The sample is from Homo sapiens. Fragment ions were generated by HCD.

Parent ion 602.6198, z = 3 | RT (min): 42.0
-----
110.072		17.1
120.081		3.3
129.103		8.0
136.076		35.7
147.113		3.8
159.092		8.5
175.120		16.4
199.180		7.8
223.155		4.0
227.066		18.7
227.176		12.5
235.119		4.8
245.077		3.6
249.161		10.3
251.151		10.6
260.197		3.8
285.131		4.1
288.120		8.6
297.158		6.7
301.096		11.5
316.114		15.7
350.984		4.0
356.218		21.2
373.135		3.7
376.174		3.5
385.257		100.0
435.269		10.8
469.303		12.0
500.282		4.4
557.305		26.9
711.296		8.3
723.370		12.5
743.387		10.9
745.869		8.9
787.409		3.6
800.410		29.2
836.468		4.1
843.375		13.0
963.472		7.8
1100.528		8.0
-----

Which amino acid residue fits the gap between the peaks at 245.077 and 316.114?
Observed 71.037, residue mass 71.037, matched to alanine (A).

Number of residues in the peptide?
Its length is 16 residues.

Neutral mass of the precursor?
Result 1804.838 Da; calc: (m/z − 1.00728) × 3.

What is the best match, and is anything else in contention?
[+42.0106]-SDAGPHVHYGWGDPIR
Certainty: 0.99

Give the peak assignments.
imm H 110.07 | imm Y 136.08 | imm W 159.09 | y1 175.12 | b2-H2O 227.07 | int. PH 235.12 | b2 245.08 | a3 288.12 | b3 316.11 | b4 373.14 | y3 385.26 | y4 500.28 | y5 557.31 | b13++ 711.30 | y6 743.39 | y13++ 745.87 | y7 800.41 | b8 843.38 | y8 963.47 | y9 1100.53

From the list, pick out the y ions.
y1, y3, y4, y5, y6, y7, y8, y9 and y13.